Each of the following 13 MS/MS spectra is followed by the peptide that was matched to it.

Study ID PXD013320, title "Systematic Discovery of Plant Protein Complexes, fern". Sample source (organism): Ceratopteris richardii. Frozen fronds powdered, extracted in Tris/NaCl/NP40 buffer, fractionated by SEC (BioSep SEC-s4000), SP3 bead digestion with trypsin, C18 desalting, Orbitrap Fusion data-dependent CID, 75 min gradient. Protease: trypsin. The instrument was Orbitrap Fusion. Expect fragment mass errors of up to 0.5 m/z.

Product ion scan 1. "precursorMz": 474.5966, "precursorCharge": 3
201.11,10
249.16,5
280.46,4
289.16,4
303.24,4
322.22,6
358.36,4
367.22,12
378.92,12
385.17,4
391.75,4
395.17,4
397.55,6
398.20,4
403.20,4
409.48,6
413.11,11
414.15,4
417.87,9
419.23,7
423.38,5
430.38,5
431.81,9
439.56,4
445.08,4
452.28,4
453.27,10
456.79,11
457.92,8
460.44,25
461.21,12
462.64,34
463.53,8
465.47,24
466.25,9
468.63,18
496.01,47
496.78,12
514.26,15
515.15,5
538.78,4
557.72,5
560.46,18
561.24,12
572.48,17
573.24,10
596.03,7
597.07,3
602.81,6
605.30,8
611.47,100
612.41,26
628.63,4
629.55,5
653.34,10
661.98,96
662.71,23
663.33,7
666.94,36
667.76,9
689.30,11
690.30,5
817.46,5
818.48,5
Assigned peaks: 560.46 [y5]; 689.30 [y6 +E]; 817.46 [y7 +Q]; 514.26 [y9^2 +PL]; 611.47 [y11^2 +GH]; 661.98 [y12^2 +T]; 201.11 [b2 +VT]; 395.17 [b4 +GH]; 605.30 [b6 +PL]; 303.24 [b6^2]; 431.81 [b8^2 +QE]; 367.22 [b7^2 or a4]; 468.63 [p-18^3]; 690.30 [y6 13C]
Suggested sequence: VTGHPLQEVNLSK, probability 99%
Bonds covered: 6 of 12
Protein: ERBB-3 BINDING PROTEIN 1 (KP509_06G082300, A0A8T2UPR5)
Location: 332-344

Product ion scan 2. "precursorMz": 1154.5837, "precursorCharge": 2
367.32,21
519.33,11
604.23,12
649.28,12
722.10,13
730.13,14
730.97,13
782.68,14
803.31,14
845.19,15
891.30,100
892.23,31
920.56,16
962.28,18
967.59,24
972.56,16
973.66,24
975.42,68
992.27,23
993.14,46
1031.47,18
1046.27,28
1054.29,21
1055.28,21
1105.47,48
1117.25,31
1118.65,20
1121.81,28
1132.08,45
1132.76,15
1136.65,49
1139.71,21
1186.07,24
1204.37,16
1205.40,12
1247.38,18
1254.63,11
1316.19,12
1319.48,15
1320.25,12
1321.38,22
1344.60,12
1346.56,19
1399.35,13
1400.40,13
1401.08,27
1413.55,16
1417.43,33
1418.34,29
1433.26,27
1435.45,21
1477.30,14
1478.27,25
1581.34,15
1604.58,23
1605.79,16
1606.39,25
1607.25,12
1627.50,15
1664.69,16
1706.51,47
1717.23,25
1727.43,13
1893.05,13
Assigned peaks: 891.30 [y7]; 992.27 [y8 +T]; 1105.47 [y9 +L]; 1204.37 [y10 +V]; 1319.48 [y11 +D]; 1604.58 [y14 +GLD]; 975.42 [y17^2 +NET]; 1417.43 [b13]; 892.23 [y7 13C]; 1205.40 [y10 13C]; 1418.34 [b13 13C]
Suggested sequence: IFVNETGLDDVLTPEEFIEK, probability 90%
Bonds covered: 7 of 19
Protein: glycerol-1-phosphatase (KP509_03G074200, A0A8T2V426)
Location: 68-87

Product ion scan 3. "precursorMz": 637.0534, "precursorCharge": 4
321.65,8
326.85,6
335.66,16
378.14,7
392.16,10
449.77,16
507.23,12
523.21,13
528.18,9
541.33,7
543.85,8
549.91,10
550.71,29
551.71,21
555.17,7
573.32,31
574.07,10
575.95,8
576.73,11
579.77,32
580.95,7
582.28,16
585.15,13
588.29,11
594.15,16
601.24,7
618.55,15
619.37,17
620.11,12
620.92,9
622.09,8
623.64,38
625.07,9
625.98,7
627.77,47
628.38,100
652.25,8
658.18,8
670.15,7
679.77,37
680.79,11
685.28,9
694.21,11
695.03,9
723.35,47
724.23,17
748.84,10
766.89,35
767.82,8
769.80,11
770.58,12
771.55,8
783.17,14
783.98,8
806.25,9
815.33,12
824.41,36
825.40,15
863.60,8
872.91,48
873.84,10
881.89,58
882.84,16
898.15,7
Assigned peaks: 579.77 [y10^2]; 679.77 [y12^2 +SL]; 723.35 [y13^2 +S]; 766.89 [y14^2 +S]; 824.41 [y15^2 +D]; 881.89 [y16^2 +D]; 573.32 [b5]; 670.15 [b6 +P]; 335.66 [b6^2]; 449.77 [b8^2 +LD]; 507.23 [b9^2 +D]; 555.17 [b5-18]
Suggested sequence: KLEDSPLDDSSSLLHEDSFPEGK, probability 99%
Bonds covered: 8 of 22
Protein: Cytidyltransferase-like domain-containing protein (KP509_16G077600, A0A8T2T5W4)
Location: 149-171

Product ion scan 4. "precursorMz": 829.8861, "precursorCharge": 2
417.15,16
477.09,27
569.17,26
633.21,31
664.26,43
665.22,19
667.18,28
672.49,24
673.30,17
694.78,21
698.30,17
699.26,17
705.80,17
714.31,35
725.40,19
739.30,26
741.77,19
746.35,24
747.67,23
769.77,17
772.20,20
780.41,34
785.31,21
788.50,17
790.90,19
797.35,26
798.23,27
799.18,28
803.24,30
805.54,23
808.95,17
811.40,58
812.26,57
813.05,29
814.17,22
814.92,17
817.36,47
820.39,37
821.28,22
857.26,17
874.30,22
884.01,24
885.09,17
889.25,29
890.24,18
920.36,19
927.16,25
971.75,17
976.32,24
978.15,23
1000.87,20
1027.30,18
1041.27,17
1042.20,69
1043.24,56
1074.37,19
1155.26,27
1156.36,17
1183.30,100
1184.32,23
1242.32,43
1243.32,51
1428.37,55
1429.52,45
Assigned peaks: 667.18 [y5]; 927.16 [y7 +LM(ox)]; 1042.20 [y8 +D]; 1155.26 [y9 +L]; 1242.32 [y10 +S]; 1428.37 [y12 +GE]; 780.41 [y13^2 +M]; 417.15 [b4]; 820.39 [p-18^2]; 1043.24 [y8 13C]; 1156.36 [y9 13C]; 1429.52 [y12 13C]
Suggested sequence: VMGESLDLM(ox)EYIDK, probability 99%
Bonds covered: 7 of 13
Protein: Uncharacterized protein (KP509_10G009200, A0A8T2TUS9)
Location: 82-95

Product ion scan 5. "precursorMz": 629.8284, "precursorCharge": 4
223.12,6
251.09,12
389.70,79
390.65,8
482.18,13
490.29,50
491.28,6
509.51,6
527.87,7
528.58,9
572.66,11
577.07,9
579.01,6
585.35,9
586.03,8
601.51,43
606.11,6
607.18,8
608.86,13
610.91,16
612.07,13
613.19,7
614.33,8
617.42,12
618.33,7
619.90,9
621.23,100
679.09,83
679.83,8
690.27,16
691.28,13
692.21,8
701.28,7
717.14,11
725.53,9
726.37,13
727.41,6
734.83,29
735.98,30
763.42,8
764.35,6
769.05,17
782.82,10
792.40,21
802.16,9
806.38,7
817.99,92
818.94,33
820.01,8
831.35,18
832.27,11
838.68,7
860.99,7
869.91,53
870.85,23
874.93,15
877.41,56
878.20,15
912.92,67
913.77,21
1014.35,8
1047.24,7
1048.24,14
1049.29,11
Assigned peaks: 389.70 [y6^2]; 734.83 [y12^2]; 490.29 [y12^3]; 877.41 [y15^2 +GID]; 912.92 [y16^2 +A]; 679.09 [y18^3 +PL]; 717.14 [y19^3 +N]; 482.18 [b5]; 763.42 [b8 +PLA]; 869.91 [b17^2]; 1047.24 [b20^2 +TRP]; 860.99 [b17-18^2]; 792.40 [y13^2 or a9]
Suggested sequence: NPVGNPLAGIDPHEIVDTRPYNK, probability 99%
Bonds covered: 7 of 22
Protein: Ferredoxin--nitrite reductase, chloroplastic (KP509_19G051000, A0A8T2SM98)
Location: 252-274

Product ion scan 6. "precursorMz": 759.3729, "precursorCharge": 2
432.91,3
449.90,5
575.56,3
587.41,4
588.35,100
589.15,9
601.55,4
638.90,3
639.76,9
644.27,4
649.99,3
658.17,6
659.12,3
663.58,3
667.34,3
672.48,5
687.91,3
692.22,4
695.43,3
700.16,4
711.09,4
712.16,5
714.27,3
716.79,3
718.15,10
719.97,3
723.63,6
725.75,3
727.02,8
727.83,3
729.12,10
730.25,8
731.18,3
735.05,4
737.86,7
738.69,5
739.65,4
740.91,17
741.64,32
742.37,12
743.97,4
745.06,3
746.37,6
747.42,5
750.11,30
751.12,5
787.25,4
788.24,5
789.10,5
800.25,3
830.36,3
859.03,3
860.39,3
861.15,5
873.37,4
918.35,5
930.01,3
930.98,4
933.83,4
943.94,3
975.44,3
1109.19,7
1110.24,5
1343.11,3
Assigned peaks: 658.17 [y6]; 729.12 [y7 +A]; 800.25 [y8 +A]; 718.15 [b6]; 860.39 [b8 +AA]; 712.16 [y7-17]; 700.16 [b6-18]; 750.11 [p-18^2]
Suggested sequence: (ac)-M(ox)ELSQAAAANAQVR, probability 90%
Bonds covered: 3 of 13
Protein: Aldehyde dehydrogenase domain-containing protein (KP509_27G059200, A0A8T2RJD6)
Location: 1-14

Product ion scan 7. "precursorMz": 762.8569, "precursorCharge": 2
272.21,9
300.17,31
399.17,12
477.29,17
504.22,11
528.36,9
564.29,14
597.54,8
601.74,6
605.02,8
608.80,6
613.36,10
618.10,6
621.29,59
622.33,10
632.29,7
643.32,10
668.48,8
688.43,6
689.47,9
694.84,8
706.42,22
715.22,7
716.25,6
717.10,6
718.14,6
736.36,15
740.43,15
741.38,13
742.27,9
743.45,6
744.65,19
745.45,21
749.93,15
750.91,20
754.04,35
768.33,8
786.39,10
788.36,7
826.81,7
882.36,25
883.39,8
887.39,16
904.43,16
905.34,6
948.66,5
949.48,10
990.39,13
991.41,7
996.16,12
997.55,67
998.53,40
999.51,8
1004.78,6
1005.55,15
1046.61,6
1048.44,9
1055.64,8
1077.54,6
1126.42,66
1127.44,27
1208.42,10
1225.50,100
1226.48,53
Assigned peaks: 477.29 [y5]; 564.29 [y6 +S]; 621.29 [y7 +G]; 768.33 [y8 +F]; 882.36 [y9 +N]; 997.55 [y10 +D]; 1126.42 [y11 +E]; 1225.50 [y12 +V]; 613.36 [y12^2]; 706.42 [y13^2 +W]; 300.17 [b2 +IW]; 399.17 [b3 +V]; 528.36 [b4 +E]; 643.32 [b5 +D]; 904.43 [b7 +NF]; 1048.44 [b9 +GS]; 740.43 [b6-17]; 887.39 [b7-17]; 272.21 [a2]; 1077.54 [a10]; 754.04 [p-18^2]; 622.33 [y7 13C]; 883.39 [y9 13C]; 905.34 [b7 13C]; 998.53 [y10 13C]; 1127.44 [y11 13C]; 1226.48 [y12 13C]
Suggested sequence: IWVEDNFGSGSSAR, probability 99%
Bonds covered: 9 of 13
Protein: Uncharacterized protein (KP509_26G010800, A0A8T2RKP7)
Location: 209-222

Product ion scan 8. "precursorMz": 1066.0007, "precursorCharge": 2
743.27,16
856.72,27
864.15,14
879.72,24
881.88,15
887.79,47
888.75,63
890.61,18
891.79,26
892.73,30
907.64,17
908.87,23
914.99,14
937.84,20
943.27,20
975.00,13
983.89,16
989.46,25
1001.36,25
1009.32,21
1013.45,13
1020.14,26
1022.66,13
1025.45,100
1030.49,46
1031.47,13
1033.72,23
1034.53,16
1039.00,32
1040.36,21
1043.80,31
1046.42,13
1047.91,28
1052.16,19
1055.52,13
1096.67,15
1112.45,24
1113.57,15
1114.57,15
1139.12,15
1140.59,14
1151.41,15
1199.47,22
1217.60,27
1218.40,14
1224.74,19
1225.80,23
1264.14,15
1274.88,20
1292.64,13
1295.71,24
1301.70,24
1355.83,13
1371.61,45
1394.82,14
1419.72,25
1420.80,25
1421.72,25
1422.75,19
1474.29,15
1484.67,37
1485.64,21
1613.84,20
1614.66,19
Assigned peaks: 1096.67 [y9]; 1224.74 [y10 +Q]; 1371.61 [y11 +M(ox)]; 1484.67 [y12 +I]; 1613.84 [y13 +E]; 864.15 [y14^2 +L]; 1292.64 [b10]; 743.27 [b6-17]; 1485.64 [y12 13C]; 1614.66 [y13 13C]
Suggested sequence: QEM(ox)LEIM(ox)QQEYTSDIIK, probability 90%
Bonds covered: 7 of 16
Protein: 4-hydroxy-3-methylbut-2-enyl diphosphate reductase (KP509_03G069700, A0A8T2V8P8)
Location: 82-98

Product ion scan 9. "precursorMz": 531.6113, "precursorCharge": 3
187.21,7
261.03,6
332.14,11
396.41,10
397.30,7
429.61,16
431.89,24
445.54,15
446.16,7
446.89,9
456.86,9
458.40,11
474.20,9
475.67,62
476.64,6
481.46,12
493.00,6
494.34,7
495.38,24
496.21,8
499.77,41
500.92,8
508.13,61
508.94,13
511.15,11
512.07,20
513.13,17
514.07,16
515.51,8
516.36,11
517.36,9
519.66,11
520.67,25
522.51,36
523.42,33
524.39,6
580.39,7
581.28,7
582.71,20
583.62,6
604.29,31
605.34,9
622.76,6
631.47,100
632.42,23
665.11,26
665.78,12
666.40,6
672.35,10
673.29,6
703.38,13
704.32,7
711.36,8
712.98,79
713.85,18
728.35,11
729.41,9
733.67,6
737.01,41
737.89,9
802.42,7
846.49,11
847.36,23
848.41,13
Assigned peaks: 604.29 [y6]; 703.38 [y7 +V]; 802.42 [y8 +V]; 582.71 [y11^2 +PHQ]; 631.47 [y12^2 +P]; 712.98 [y13^2 +Y]; 475.67 [y13^3]; 508.13 [y14^3 +P]; 332.14 [b3 +APY]; 396.41 [b7^2]; 495.38 [b9^2 +VV]; 581.28 [b11^2 +GD]; 672.35 [b13-18^2]; 605.34 [y6 13C]; 704.32 [y7 13C]
Suggested sequence: APYPPHQVVGDLSGR, probability 99%
Bonds covered: 8 of 14
Protein: DUF3700 domain-containing protein (KP509_09G094600, A0A8T2UAJ4)
Location: 113-127

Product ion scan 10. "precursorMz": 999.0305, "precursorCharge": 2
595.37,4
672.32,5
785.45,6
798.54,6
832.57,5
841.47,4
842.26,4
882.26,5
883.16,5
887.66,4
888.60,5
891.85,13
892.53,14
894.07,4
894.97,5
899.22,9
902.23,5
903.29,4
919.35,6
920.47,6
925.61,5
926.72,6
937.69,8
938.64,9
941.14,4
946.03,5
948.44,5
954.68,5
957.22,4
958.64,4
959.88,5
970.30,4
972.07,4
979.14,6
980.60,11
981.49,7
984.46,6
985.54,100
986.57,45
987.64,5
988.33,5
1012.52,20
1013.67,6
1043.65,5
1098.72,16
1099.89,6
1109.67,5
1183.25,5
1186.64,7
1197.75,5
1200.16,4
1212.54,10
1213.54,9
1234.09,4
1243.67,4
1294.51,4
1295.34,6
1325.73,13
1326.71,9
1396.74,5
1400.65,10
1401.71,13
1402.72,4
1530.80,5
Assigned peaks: 888.60 [y8]; 985.54 [y9 +P]; 1098.72 [y10 +L]; 1212.54 [y11 +N]; 1325.73 [y12 +L]; 891.85 [y16^2]; 672.32 [b6]; 785.45 [b7 +L]; 899.22 [b8 +N]; 1012.52 [b9 +L]; 1109.67 [b10 +P]; 882.26 [b8-17]; 986.57 [y9 13C]; 1013.67 [b9 13C]; 1099.89 [y10 13C]; 1213.54 [y11 13C]; 1326.71 [y12 13C]
Suggested sequence: VDPC(cam)TVLNLPPGEAFVLR, probability 90%
Bonds covered: 6 of 17

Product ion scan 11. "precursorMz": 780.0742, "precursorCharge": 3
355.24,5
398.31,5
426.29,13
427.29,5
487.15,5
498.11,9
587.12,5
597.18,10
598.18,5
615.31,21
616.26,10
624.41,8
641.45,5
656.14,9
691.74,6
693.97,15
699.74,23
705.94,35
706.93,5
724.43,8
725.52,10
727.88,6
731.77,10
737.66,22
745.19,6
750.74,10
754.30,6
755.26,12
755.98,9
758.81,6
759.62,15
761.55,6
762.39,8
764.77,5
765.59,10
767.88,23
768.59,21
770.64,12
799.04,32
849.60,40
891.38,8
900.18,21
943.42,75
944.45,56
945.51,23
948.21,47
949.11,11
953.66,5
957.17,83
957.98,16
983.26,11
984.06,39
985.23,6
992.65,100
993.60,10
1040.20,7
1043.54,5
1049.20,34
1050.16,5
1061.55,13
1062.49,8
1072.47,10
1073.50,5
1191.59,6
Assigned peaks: 705.94 [y13^2]; 799.04 [y15^2 +SV]; 849.60 [y16^2 +T]; 900.18 [y17^2 +T]; 957.17 [y18^2 +N]; 992.65 [y19^2 +A]; 1049.20 [y20^2 +L]; 699.74 [y20^3]; 737.66 [y21^3 +I]; 355.24 [b4]; 426.29 [b5 +A]; 624.41 [b7-17]; 724.43 [b8-18]; 398.31 [a5]; 755.26 [y14^2 or y22-18^3]; 427.29 [b5 13C]
Suggested sequence: GAILANTTSVGM(ox)HPNISETPLAK, probability 98%
Bonds covered: 8 of 22
Protein: shikimate dehydrogenase (NADP(+)) (KP509_02G050600, A0A8T2VDG0)
Location: 424-446

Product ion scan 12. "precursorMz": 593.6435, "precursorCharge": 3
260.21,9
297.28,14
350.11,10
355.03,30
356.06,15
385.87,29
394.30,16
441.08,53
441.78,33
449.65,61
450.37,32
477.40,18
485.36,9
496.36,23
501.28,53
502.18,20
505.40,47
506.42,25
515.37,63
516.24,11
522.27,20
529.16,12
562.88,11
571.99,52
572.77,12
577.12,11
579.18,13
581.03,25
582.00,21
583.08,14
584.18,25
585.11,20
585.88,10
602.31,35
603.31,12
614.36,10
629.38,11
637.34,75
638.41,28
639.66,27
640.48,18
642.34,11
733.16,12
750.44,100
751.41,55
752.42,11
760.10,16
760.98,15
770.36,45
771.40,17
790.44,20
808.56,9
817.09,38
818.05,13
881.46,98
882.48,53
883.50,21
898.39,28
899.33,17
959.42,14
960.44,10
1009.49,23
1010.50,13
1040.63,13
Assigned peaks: 260.21 [y2 +LK]; 522.27 [y4 +YV]; 637.34 [y5 +D]; 750.44 [y6 +L]; 881.46 [y7 +M]; 1009.49 [y8 +Q]; 505.40 [y8^2]; 733.16 [y12^2]; 501.28 [b4]; 602.31 [b5 +T]; 770.36 [b7 +PA]; 385.87 [b7^2]; 898.39 [b8 +Q]; 449.65 [b8^2]; 515.37 [b9^2 +M]; 571.99 [b10^2 +L]; 629.38 [b11^2 +D]; 817.09 [b14^2 +YVL]; 562.88 [b10-18^2]; 502.18 [b4 13C]; 603.31 [b5 13C]; 638.41 [y5 13C]; 751.41 [y6 13C]; 771.40 [b7 13C]; 882.48 [y7 13C]; 899.33 [b8 13C]; 1010.50 [y8 13C]
Suggested sequence: KEGWTPAQMLDYVLK, probability 99%
Bonds covered: 10 of 14
Protein: Tyrosinase copper-binding domain-containing protein (KP509_03G064800, A0A8T2V7L2)
Location: 457-471

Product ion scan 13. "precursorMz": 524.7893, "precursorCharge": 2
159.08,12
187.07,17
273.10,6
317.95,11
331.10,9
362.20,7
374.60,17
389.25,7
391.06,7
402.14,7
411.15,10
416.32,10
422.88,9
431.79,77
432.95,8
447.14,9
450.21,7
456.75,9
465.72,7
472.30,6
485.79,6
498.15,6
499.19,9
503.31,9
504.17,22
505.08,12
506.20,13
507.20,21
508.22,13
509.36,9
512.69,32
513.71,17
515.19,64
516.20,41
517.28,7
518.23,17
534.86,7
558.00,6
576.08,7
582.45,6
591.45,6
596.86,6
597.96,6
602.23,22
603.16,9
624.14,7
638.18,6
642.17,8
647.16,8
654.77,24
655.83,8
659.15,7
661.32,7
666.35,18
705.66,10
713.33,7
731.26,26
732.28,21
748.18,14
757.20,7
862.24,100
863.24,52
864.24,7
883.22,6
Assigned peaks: 331.10 [y3 +ALK]; 402.14 [y4 +A]; 515.19 [y5 +I]; 602.23 [y6 +S]; 731.26 [y7 +E]; 862.24 [y8 +M]; 431.79 [y8^2]; 187.07 [b2 +SV]; 317.95 [b3 +M]; 447.14 [b4 +E]; 647.16 [b6 +SI]; 498.15 [y5-17]; 713.33 [y7-18]; 159.08 [a2]; 603.16 [y6 13C]; 863.24 [y8 13C]
Suggested sequence: SVMESIAALK, probability 99%
Bonds covered: 6 of 9
Protein: 3-hydroxyisobutyryl-CoA hydrolase (KP509_05G060800, A0A8T2UTW4)
Location: 268-277